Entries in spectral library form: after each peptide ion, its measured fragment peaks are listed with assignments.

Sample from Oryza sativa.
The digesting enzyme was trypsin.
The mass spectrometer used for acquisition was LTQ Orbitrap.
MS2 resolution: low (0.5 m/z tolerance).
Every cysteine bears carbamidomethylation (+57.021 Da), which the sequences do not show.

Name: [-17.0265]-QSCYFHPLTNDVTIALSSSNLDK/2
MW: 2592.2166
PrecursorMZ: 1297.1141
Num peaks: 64
489.25 4 y4
522.04 10 b4
663.47 4
669.18 4 b5
750.43 18 y7
778.45 11
779.29 3
806.22 33 b6
807.17 9 b6 M+1
863.48 9 y8
916.37 4 y9-H2O
934.60 36 y9
935.56 6 y9 M+1
954.21 12
963.27 5
1016.38 10 b8
1017.53 5 b8 M+1
1036.89 4
1047.36 7 y10
1048.50 3 y10 M+1
1099.32 6 b9-H2O
1117.60 5
1118.64 4
1148.38 16 y11
1149.58 6
1166.49 4
1231.29 5 b10
1232.37 4 b10 M+1
1247.56 22 y12
1248.68 9 y12 M+1
1251.76 3
1266.45 5
1279.39 22
1280.41 7
1346.47 26 b11
1347.60 8 b11 M+1
1362.57 7 y13
1445.59 17 b12
1446.63 6 b12 M+1
1476.52 4 y14
1528.53 5 b13-H2O
1529.59 5 b13-NH3
1546.61 4 b13
1547.61 4 b13 M+1
1577.61 10 y15
1578.79 5 y15 M+1
1615.60 3
1641.69 29 b14-H2O
1642.77 12 b14-H2O M+1
1659.56 18 b14
1660.64 14 b14 M+1
1730.59 15 b15
1731.66 14 b15 M+1
1769.93 8 y17-H2O
1770.81 12 y17-NH3
1771.70 3 y17-NH3 M+1
1787.78 100 y17
1788.82 56 y17 M+1
1789.62 5
1843.72 25 b16
1844.74 19 b16 M+1
1912.82 5 b17-H2O
1925.25 7
1931.84 4
Match probability: 0.99

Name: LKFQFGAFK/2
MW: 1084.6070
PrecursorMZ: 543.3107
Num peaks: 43
197.23 3
225.29 1
242.23 7 b2
276.21 1
294.24 2 y2
304.34 1
365.21 1
371.44 2
389.29 5 b3
412.17 1
412.97 2
422.23 3 y4
432.40 2
449.48 1
487.01 20 y8^2
491.36 6
500.31 3 b4-NH3
517.54 2
524.91 1
525.96 2
531.14 4
531.96 1
533.64 2
534.72 5
569.42 7 y5
624.81 1
628.77 1
641.01 2
679.36 4 y6-H2O
680.45 3
697.32 11 y6
698.42 2 y6 M+1
719.13 1
720.44 2
731.74 2
792.43 3 b7
809.48 1
844.46 100 y7
845.40 7 y7 M+1
939.51 6 b8
940.55 2 b8 M+1
953.56 1
957.48 2
Match probability: 0.99

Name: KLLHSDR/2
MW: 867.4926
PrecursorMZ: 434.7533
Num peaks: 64
129.18 9
175.13 21 y1
197.26 6
224.28 5 b2-H2O
225.13 5 b2-NH3
242.27 4 b2
248.68 3
251.24 2
257.62 14 y4^2
258.36 2
272.30 2
290.26 2 y2
305.31 2
314.20 13 y5^2
320.27 2
327.36 2 a3
333.72 2
337.28 9 b3-H2O
338.39 4
353.33 2
355.27 6 b3
359.30 1
361.65 3
364.29 1
370.70 19 y6^2
371.30 5
375.80 1
377.28 22 y3
378.49 3
385.62 2
395.46 2
400.23 2
401.59 2
405.22 2
408.43 2
410.66 1
416.64 8
417.68 15
418.39 3
426.12 100 parent-H2O^2
426.86 17
474.33 2 b4-H2O
492.33 8 b4
493.39 2 b4 M+1
496.41 3
504.71 1
514.28 50 y4
515.39 9 y4 M+1
521.37 2
528.36 3
571.40 1
572.35 1
577.57 2
609.54 2
627.35 77 y5
628.45 21 y5 M+1
657.55 4
676.44 3 b6-H2O
677.47 3
694.48 23 b6
695.55 6 b6 M+1
739.89 8
740.51 35 y6
741.49 11 y6 M+1
Match probability: 0.99